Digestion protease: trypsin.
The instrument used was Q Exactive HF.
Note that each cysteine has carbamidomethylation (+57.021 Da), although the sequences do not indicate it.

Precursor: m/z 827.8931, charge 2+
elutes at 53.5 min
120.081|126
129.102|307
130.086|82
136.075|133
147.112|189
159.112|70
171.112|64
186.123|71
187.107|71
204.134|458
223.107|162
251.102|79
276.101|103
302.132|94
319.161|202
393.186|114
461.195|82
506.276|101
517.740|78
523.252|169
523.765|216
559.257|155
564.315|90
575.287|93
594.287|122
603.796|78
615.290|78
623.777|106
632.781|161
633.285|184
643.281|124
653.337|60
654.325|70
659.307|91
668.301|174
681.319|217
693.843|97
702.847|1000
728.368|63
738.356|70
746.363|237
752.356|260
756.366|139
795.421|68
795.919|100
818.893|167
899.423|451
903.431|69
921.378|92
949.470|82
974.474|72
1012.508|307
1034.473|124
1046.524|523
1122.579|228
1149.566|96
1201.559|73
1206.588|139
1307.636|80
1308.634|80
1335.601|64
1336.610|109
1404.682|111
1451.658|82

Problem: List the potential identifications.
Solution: YSPTGHLFASAGFDGK
Confidence in the match: 99%

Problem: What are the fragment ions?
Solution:
mz,ion
702.85,y14++
204.13,y2
899.42,y9
1012.51,y10
129.10,y1-H2O
752.36,y8
746.36,y15++
681.32,y7
319.16,y3
147.11,y1
523.25,y5
818.89,precursor-H2O++
223.11,a2
1206.59,y12
756.37,b7
136.08,Y immonium
120.08,F immonium
643.28,b6
594.29,y6
393.19,PTGH internal
1404.68,y14
693.84,y14-H2O++
1149.57,y11
302.13,y3-NH3
575.29,y11++
1451.66,b14
130.09,y1-NH3
1308.63,y13 isotope
1307.64,y13
251.10,b2
603.80,y12++
615.29,a6
974.47,b9
186.12,y2-H2O
187.11,y2-NH3
654.33,y13++
738.36,b7-H2O
903.43,b8
728.37,a7
653.34,PTGHLF internal
Apparently also in the isolation window: SVEMHHEALTEAVPGDNVGFNVK (3+, m/z 827.40): y5 564.32, y9 949.47, b9 1034.47, y10 1046.52, b12 1335.60